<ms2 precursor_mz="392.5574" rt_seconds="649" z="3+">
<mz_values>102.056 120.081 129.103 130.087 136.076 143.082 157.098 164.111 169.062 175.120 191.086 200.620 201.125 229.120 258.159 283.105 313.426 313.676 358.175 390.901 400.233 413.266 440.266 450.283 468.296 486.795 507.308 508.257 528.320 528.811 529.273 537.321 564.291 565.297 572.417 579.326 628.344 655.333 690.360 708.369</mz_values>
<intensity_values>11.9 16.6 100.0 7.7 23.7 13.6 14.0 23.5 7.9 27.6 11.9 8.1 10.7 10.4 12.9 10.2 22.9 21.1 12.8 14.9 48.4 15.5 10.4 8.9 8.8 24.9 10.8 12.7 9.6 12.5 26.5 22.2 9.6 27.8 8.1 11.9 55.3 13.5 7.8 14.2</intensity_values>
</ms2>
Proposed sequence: RTPIEEFKR
Reliability: 90%
Competing matches: n/a
Modified residues: none
Elemental formula: C52H86N16O15
Calculated monoisotopic mass: 1174.6459 Da
Bond coverage: 5 of 8
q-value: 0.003
Protein: DNA topoisomerase (ATP-hydrolyzing) (DEACI_2840, A0A8S0X065)
Species: Acididesulfobacillus acetoxydans
Observed mass: 1174.650 Da
Fragment matches:
- immonium E, 102.056
- immonium F, 120.081
- y(1), 175.120
- b(2), 258.159
- y(3), 450.283
- b(4), 468.296
- y(4), 579.326
- y(5)-H2O, 690.360
- y(5), 708.369

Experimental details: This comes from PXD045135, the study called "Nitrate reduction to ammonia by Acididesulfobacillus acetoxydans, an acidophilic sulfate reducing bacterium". Source organism: Acididesulfobacillus acetoxydans. Cells sonicated, proteins reduced, alkylated, captured by protein aggregation capture, trypsin digested, C8 cleanup; nanoLC EASY-nLC1000 C18 50 min gradient, Orbitrap Exploris 480 DDA, MaxQuant LFQ. Experimental condition: strain: DSM 29876; material: cells; medium: anoxic basal medium with glycerol and yeast extract; time: mid-exponential phase; treatment: sulfate as electron acceptor (20 mM sulfate). Protease used: trypsin. Instrument = Orbitrap Exploris 480; fragmentation = HCD.